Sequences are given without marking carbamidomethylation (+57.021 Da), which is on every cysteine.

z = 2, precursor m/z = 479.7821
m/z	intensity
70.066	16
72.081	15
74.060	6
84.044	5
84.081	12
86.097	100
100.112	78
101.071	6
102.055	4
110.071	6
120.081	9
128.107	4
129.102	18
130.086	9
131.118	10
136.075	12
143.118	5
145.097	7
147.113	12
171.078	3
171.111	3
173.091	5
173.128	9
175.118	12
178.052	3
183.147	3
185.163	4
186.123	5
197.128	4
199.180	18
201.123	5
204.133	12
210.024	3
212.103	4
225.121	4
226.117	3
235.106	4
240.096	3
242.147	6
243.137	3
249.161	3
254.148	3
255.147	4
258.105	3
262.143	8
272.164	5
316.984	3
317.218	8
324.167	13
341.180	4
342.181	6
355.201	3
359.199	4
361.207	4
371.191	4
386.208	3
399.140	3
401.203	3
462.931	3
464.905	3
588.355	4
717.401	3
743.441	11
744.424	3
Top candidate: LQETGLLGK - 0.99
PTMs: none
Chemical formula: C42H75N11O14
Calculated monoisotopic mass: 957.5495 Da
Mass error: +0.2 ppm
Intensity explained: 40%
Cleavages seen: 5 of 8
Source protein: Histone deacetylase 5 (Hdac5, Q9Z2V6)
Location: 709-717
Organism: Mus musculus
Neutral mass: 957.550 Da
Interpreted peaks: 74.060 is imm T, 84.044 is imm E-H2O, 84.081 is imm K-NH3, 86.097 is imm L/I, 101.071 is imm Q, 102.055 is imm E, 129.102 is y1-H2O, 130.086 is y1-NH3, 147.113 is y1, 186.123 is y2-H2O, 204.133 is y2, 225.121 is b2-NH3, 242.147 is b2, 317.218 is y3, 359.199 is y7^2+, 371.191 is b3, 401.203 is int. ETGL, 588.355 is y6, 717.401 is y7

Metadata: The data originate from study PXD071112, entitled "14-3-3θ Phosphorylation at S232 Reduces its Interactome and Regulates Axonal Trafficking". The sample analysed here came from Mus musculus. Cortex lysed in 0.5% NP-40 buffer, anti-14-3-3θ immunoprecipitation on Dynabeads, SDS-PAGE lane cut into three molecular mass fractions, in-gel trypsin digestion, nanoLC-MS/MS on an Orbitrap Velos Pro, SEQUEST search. Sample conditions: material: cerebral cortex; genotype: 14-3-3θ S232A knock-in; sex: male; time: 3 months of age; extract: anti-14-3-3θ immunoprecipitation. Digestion was done with trypsin. Spectra from LTQ Orbitrap Velos, fragmentation method HCD.